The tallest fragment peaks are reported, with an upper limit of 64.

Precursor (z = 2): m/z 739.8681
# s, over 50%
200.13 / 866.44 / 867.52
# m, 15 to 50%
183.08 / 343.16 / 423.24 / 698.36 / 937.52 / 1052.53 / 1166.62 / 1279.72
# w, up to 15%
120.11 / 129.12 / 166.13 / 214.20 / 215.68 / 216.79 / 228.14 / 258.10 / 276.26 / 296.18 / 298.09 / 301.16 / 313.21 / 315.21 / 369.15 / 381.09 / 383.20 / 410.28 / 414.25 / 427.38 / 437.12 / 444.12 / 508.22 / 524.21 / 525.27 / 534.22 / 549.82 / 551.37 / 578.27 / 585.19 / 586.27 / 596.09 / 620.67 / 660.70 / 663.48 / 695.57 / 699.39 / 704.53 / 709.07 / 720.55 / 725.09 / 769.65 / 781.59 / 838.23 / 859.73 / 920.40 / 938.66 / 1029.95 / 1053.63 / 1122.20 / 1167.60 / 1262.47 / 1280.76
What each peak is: 120.11 [Imm-F] | 129.12 [y1-H2O+] | 183.08 [b2-NH3+] | 200.13 [b2+] | 258.10 [y2-H2O+] | 276.26 [y2+] | 296.18 [b3-NH3+] | 313.21 [b3+] | 410.28 [b4-NH3+] | 423.24 [y3+] | 427.38 [b4+] | 524.21 [b5-H2O+] | 525.27 [b5-NH3+] | 534.22 [y4-NH3+] | 551.37 [y4+] | 698.36 [y5+] | 699.39 [y5+ isotope] | 704.53 [y12++] | 866.44 [y7+] | 867.52 [y7+ isotope] | 920.40 [y8-NH3+] | 937.52 [y8+] | 938.66 [y8+ isotope] | 1052.53 [y9+] | 1053.63 [y9+ isotope] | 1166.62 [y10+] | 1167.60 [y10+ isotope] | 1279.72 [y11+] | 1280.76 [y11+ isotope]
Peptide matches:
#1 AQLNDAPAFQFEK - 0.99
Formula: C67H99N17O21
Precursor mass error: +1.0 ppm
Explained intensity: 71%
Bond coverage: 10 of 12
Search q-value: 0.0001

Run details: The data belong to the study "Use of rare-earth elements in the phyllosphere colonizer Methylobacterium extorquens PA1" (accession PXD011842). Source species: Methylorubrum extorquens PA1. The sample: strain: PA1; material: bacterial cells; setting: in planta (Arabidopsis thaliana phyllosphere). Digestion enzyme: trypsin. Data were collected with HCD fragmentation on Orbitrap Fusion. Fragment masses are of low resolution, good to about 0.5 m/z.